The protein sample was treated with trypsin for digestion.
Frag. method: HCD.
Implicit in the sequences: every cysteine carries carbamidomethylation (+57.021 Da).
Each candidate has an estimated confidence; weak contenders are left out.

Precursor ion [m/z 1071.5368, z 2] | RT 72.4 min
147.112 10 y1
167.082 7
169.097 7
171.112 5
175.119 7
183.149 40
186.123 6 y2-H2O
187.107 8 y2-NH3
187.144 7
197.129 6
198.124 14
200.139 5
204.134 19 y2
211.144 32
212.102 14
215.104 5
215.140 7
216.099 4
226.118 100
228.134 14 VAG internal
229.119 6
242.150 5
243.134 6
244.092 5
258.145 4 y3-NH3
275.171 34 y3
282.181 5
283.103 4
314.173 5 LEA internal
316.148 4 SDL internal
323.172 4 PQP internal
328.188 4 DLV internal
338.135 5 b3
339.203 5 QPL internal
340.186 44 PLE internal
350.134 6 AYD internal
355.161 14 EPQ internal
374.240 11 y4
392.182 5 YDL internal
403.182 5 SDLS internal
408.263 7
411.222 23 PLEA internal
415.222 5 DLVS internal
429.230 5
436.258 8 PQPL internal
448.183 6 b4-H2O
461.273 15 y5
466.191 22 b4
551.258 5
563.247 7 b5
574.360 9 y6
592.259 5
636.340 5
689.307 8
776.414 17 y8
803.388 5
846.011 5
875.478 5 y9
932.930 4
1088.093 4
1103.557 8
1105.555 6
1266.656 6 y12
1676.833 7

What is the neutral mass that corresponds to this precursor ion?
Mass (neutral) 2141.059 Da, computed as (m/z − 1.00728) × 2.

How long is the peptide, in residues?
It contains 20 residues.

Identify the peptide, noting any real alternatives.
{"[-17.0265]-QEPQPLEAYDLVSDLSVAGK": 0.99}

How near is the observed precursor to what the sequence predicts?
The mass error is +2.9 ppm, as the calculated m/z is 1071.5337.

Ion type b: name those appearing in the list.
b3, b4 and b5.

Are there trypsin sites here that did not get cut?
None present.